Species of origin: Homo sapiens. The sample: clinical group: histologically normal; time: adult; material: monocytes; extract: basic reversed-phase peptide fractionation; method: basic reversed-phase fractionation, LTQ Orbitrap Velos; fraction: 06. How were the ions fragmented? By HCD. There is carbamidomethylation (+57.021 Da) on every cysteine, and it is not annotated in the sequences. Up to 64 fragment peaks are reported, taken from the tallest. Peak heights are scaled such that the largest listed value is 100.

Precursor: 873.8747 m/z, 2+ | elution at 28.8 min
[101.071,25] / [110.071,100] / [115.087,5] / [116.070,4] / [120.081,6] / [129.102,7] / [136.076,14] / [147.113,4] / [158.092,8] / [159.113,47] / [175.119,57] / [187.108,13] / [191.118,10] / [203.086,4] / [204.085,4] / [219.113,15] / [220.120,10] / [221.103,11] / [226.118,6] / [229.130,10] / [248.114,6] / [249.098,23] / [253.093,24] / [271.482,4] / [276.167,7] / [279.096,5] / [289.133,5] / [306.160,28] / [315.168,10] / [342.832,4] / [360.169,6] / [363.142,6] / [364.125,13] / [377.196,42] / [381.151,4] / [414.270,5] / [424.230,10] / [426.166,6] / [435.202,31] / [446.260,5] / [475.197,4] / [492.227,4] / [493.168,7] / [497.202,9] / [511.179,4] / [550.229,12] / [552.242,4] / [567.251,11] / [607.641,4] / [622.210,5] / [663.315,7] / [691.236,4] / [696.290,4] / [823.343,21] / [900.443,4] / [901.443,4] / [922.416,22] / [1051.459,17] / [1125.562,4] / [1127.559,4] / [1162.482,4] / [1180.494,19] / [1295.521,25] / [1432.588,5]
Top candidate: SVQHDEEVCLDEMR, 99%
Formula: C69H111N21O28S2
Calculated mass: 1745.7349 Da
Share of listed intensity explained: 62%
Observed mass: 1745.735 Da
Order not shown by the fragments: S1-V2
Assignments:
101.071	imm(Q)
110.071	imm(H)
158.092	y1-NH3
159.113	a2
175.119	y1
187.108	b2
253.093	internal HD
289.133	y2-NH3
306.160	y2
315.168	b3
381.151	internal QHD
435.202	y3
511.179	internal HDEE
550.229	y4
567.251	b5
663.315	y5
696.290	b6
823.343	y6
922.416	y7
1051.459	y8
1162.482	y9-H2O
1180.494	y9
1295.521	y10
1432.588	y11